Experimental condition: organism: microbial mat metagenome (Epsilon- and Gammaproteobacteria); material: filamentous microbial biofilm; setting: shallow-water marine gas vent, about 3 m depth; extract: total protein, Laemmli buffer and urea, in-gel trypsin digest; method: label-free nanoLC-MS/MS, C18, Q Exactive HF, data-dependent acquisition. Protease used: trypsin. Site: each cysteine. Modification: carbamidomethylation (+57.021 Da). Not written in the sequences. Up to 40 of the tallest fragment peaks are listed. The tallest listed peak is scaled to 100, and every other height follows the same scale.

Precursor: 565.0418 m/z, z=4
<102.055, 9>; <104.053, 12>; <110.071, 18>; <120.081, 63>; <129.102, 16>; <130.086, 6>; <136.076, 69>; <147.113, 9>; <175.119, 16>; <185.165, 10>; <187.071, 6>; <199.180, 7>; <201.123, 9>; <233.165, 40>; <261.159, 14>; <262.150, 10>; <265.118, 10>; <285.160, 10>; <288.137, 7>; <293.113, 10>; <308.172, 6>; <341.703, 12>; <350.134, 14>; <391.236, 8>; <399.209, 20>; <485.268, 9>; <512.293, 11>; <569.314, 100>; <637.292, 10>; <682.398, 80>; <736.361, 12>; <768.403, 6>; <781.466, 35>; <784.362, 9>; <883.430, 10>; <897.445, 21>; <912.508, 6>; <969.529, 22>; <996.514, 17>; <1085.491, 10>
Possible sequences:
  LFLGHAEEVYEGMLVGIHSR	75%
  LFLGHAEEVYEGMVLGIHSR	20%
Two adjacent residues could be the other way round.
Labelled peaks under the best match: 569.314 (y5), 136.076 (imm. Y), 120.081 (imm. F), 233.165 (a2), 781.466 (y7), 969.529 (y9), 897.445 (b8), 399.209 (y3), 110.071 (imm. H), 996.514 (b9), 175.119 (y1), 261.159 (b2), 350.134 (YEG internal), 104.053 (imm. M), 512.293 (y4), 285.160 (y5++), 265.118 (YE-CO internal), 293.113 (YE internal), 262.150 (y2), 485.268 (y9++), 102.055 (imm. E), 391.236 (y7++), 912.508 (y8), 768.403 (b7), 187.071 (EG internal), 308.172 (LGH internal)